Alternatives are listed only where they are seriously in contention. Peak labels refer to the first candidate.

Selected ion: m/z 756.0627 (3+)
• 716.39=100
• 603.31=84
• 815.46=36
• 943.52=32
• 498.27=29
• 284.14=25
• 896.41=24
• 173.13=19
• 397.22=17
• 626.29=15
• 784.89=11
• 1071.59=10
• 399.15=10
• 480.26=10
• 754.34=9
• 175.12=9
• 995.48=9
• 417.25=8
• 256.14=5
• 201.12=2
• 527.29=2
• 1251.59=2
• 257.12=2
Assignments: 175.12 y1 | 417.25 y3 | 603.31 y5 | 716.39 y6 | 815.46 y7 | 943.52 y8 | 1071.59 y9 | 784.89 y14²⁺ | 201.12 b2 | 527.29 y9-H2O²⁺ | 173.13 a2 | 256.14 int. PW-CO | 284.14 int. PW | 397.22 int. PWL | 399.15 int. PEGD | 498.27 int. PWLT
Potential peptides: {"TVPWLTPEGDVQQVIGEIER": "fairly confident"}
Chemical formula: C101H160N26O33
Monoisotopic mass: 2265.1641 Da
Mass error: +1.0 ppm
Intensity explained: 85%
Bonds covered: 9 of 19
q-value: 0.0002
Organism: Pseudomonas putida
Residues whose order the peaks leave open: T1-V2, P3-T6, P7-V11, G16-E17, I18-E19

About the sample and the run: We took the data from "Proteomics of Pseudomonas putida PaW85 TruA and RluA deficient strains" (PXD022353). In terms of species, the sample is from Pseudomonas putida KT2440. Recorded for this sample: strain: PaW85 (KT2440 isogenic); material: whole cells; genotype: wild type; medium: M9 glucose + casamino acids; time: mid-log phase. Proteolysis: trypsin. The data come from LTQ Orbitrap XL.